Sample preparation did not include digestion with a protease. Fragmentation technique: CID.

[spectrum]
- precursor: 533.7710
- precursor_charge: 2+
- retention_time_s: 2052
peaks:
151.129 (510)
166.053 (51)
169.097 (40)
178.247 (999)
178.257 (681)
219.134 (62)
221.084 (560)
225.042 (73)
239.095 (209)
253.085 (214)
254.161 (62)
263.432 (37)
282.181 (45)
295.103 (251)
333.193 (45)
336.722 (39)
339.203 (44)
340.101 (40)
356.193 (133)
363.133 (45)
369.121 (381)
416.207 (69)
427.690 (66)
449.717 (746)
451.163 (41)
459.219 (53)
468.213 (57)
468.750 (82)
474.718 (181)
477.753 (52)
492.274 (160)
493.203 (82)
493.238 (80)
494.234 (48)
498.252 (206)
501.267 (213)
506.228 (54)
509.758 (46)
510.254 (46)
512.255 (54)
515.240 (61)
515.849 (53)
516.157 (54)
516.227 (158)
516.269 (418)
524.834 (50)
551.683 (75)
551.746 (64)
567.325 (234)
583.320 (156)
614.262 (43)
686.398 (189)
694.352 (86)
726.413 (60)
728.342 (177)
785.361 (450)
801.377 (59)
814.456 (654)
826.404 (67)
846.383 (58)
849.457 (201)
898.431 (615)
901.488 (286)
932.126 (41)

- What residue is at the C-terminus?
  M (methionine).

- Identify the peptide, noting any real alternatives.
  1) APIGPHLQSM[Oxidation], very high, 99%

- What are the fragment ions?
  166.05 y(1) +M[Oxidation]; 253.09 y(2) +S; 728.34 y(6); 785.36 y(7) +G; 498.25 y(9)(2+) +PI; 169.10 b(2) +AP; 282.18 b(3) +I; 339.20 b(4) +G; 686.40 b(7) +PHL; 814.46 b(8) +Q; 901.49 b(9) +S; 363.13 y(3)-H2O; 614.26 y(5)-NH3